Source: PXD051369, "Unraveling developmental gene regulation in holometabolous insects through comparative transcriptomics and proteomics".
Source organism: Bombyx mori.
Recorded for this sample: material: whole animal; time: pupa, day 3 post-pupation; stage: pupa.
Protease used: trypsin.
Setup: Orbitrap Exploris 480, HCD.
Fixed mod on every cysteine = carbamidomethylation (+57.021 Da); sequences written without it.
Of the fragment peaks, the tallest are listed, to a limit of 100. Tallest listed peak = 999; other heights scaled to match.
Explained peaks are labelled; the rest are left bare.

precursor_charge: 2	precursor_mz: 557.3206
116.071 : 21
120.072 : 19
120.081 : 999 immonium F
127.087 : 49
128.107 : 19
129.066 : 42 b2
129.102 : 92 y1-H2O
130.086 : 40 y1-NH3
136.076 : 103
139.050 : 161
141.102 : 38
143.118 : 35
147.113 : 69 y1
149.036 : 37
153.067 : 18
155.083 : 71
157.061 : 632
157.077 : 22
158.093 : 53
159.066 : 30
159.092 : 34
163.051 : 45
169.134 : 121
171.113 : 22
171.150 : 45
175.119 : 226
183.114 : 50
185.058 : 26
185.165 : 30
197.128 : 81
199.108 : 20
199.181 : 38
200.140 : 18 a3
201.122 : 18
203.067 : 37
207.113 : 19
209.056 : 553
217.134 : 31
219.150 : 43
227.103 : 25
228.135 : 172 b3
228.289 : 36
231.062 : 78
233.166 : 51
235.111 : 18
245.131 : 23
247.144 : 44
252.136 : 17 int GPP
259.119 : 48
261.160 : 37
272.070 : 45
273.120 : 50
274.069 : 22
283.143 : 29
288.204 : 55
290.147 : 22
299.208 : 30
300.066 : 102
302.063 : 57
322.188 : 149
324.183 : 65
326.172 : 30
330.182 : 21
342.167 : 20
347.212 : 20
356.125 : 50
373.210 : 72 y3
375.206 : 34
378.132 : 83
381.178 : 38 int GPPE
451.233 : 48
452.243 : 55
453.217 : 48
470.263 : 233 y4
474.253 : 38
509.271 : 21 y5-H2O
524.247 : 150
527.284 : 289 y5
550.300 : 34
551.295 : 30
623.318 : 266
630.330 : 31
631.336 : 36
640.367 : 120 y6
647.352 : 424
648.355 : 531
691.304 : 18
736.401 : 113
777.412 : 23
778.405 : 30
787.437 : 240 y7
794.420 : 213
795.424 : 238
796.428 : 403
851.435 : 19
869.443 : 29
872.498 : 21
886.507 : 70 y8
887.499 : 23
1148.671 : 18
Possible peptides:
- AGVVFIGPPEK 99%
PTMs: none
Chemical formula: C53H84N12O14
Calculated mass: 1112.6230 Da
Share of listed intensity explained: 27%
Cleavages seen: 8 of 10